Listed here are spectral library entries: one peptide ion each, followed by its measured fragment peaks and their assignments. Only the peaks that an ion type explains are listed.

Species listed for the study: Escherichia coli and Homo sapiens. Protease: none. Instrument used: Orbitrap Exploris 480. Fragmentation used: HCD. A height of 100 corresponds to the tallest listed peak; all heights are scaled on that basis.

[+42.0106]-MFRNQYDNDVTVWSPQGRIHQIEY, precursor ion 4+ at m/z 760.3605
110.0715 = 30 [H immonium], 120.0811 = 90 [F immonium]
136.0761 = 100 [Y immonium], 146.0636 = 20 [a1]
159.0921 = 53 [W immonium], 173.1290 = 49 [int(VT-CO)]
174.0588 = 18 [b1], 182.0813 = 11 [y1]
201.1242 = 29 [int(VT)], 215.1397 = 12 [int(IE-CO)]
230.0779 = 18 [int(DN)], 243.1345 = 10 [int(IE)]
274.1195 = 10 [int(WS)], 293.1141 = 13 [y2-H2O]
477.2290 = 14 [b3], 546.2833 = 12 [int(FRNQ)]
591.2693 = 11 [b4], 613.7496 = 17 [b9++]
620.8271 = 38 [y10++], 664.3425 = 24 [y11++]
691.3361 = 11 [a5], 719.3300 = 54 [b5]
757.3840 = 44 [y12++], 806.9166 = 16 [y13++]
857.4409 = 41 [y14++], 882.3910 = 31 [b6]
1226.4928 = 55 [b9], 1240.6450 = 37 [y10]
1327.6777 = 17 [y11]
Probability: 99%

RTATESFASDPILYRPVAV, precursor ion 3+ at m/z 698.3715
118.0864 = 9 [y1], 120.0810 = 100 [F immonium]
136.0760 = 47 [Y immonium], 169.1340 = 12 [int(PV-CO)]
173.0923 = 9 [int(TA)], 183.1495 = 51 [int(PI-CO)]
189.1234 = 9 [y2], 197.1286 = 10 [int(PV)]
199.1808 = 36 [int(IL-CO)], 211.1444 = 29 [int(PI)]
227.1760 = 22 [int(IL)], 324.2289 = 9 [int(PIL)]
514.3205 = 18 [y9++], 541.3489 = 16 [y5]
559.2837 = 14 [b5], 628.3049 = 24 [b6-H2O]
646.3157 = 36 [b6], 704.4111 = 63 [y6]
765.3888 = 13 [a7], 793.3885 = 47 [b7]
817.4951 = 96 [y7], 836.4309 = 11 [a8]
864.4210 = 21 [b8], 930.5823 = 26 [y8]
933.4478 = 10 [b9-H2O], 951.4501 = 13 [b9]
1027.6318 = 70 [y9], 1048.4740 = 9 [b10-H2O]
1066.4821 = 89 [b10]
Probability: 99%